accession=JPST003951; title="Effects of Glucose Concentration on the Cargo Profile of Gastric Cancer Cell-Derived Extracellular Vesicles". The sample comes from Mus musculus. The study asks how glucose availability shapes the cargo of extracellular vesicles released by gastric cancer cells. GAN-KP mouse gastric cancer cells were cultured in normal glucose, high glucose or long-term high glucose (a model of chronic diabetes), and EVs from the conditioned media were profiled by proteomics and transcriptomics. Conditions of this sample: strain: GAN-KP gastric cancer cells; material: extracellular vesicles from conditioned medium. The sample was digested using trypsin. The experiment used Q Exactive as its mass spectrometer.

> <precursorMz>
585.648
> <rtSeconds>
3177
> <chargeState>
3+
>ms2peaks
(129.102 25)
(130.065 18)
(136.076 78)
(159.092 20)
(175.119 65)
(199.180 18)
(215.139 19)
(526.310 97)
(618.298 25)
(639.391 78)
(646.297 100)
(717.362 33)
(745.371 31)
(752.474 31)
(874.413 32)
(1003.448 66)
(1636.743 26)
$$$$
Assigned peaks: y(1) (175.119), y(4) (526.310), y(5) (639.391), y(6) (752.474), b(5) (646.297), b(6) (745.371), b(7) (874.413), b(8) (1003.448), a(5) (618.298), internal-LT (215.139), immonium W (159.092)
Candidate peptides:
#1 RESSWVEELLTLHR	almost certain, 99%
PTMs: none
Formula: C77H123N23O24
Calculated monoisotopic mass: 1753.9111 Da
Matched intensity: 74%
Protein: Ectonucleotide pyrophosphatase/phosphodiesterase family member 1 (Enpp1, P06802)
Protein positions: 854-867
Species: Mus musculus
Observed mass: 1753.922 Da
Residues the ladder does not order: R1-W5, T11-H13